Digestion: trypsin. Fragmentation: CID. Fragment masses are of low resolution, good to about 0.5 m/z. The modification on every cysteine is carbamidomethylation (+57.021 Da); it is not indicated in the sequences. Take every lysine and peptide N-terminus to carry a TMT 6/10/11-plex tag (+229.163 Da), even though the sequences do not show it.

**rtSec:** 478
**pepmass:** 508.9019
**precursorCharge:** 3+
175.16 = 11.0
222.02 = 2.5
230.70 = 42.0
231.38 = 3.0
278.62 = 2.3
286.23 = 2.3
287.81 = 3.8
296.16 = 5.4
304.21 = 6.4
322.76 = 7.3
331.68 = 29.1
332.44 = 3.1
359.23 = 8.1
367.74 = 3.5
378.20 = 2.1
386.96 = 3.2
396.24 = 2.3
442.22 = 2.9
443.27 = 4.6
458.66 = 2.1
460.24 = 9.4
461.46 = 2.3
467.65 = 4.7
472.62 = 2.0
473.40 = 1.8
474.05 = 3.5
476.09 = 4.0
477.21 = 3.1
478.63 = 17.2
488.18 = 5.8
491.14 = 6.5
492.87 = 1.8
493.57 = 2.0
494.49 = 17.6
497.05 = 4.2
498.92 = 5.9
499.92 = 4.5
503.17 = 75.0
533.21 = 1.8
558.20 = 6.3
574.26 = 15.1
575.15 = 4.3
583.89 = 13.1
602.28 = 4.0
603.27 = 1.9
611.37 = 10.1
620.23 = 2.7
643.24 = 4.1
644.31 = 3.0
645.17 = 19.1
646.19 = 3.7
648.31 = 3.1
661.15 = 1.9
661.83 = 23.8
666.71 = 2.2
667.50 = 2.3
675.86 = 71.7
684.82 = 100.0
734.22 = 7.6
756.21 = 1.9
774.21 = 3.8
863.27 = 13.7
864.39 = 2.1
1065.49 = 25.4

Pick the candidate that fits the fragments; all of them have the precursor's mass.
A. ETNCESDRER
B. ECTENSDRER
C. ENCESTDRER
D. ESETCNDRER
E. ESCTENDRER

Candidate A.

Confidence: confident, 99%
Peak assignments: y1+ (175.16) | y3++ or b2++ (230.70) | y2-H2O+ (286.23) | y2+ (304.21) | y5++ (331.68) | b1+ (359.23) | y6++ (396.24) | y3+ or b2+ (460.24) | p-H2O+++ (503.17) | y4-NH3+ (558.20) | b3+ (574.26) | y9++ (583.89) | b8++ (611.37) | b9++ (675.86) | b4+ (734.22) | b5+ (863.27) | b5+ M+1 (864.39) | y8+ or b7+ (1065.49)